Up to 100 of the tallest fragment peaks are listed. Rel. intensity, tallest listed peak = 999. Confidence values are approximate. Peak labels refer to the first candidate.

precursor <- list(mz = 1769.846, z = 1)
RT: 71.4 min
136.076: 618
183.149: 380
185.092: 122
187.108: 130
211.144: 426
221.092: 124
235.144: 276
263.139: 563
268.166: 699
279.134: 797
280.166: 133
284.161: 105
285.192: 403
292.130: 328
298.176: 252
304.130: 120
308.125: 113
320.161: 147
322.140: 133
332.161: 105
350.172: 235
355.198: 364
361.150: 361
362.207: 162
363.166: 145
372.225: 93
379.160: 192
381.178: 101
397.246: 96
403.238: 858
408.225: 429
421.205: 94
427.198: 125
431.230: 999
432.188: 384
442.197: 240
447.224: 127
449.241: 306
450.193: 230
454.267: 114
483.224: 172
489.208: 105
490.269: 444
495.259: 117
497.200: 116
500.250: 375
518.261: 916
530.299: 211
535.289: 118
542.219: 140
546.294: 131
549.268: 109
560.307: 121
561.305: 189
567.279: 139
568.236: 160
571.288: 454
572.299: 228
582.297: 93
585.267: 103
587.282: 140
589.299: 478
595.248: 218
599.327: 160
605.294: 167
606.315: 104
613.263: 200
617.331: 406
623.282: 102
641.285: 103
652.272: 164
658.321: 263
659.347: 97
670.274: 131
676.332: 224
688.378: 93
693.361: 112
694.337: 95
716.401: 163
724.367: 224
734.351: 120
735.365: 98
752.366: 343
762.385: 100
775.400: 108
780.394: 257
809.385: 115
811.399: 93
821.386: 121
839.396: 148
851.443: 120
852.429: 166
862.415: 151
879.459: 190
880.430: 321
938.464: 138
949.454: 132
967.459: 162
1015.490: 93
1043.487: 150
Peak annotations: {"y2": 279.134, "y3": 442.197, "b2": 263.139, "b3": 362.207, "b4": 449.241, "b5": 546.294, "b7": 716.401, "b8": 879.459, "a2": 235.144, "imm. Y": 136.076}
Candidate sequences:
  VYVSPLGYSAYGAYPY [very high, 98%]
Modified residues: none | Elemental formula: C87H116N16O24 | Calculated mass: 1768.8348 Da | Intensity explained: 15% | Backbone bonds with an ion: 8 of 15 | From protein: Uncharacterized protein (HERILL_LOCUS4050, A0A7R8UHV2) | Protein positions: 17-32 | Species: Hermetia illucens

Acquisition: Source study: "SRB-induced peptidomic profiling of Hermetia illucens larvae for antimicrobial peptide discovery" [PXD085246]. Taxon: Hermetia illucens. Sample conditions: material: whole larvae; time: fifth-instar larvae, 24 h after challenge; treatment: untreated control; extract: 8 M urea lysate, ultrafiltration filtrate (peptides). The peptides under study were measured in the absence of a protease digestion step. Acquired on Q Exactive HF-X with HCD.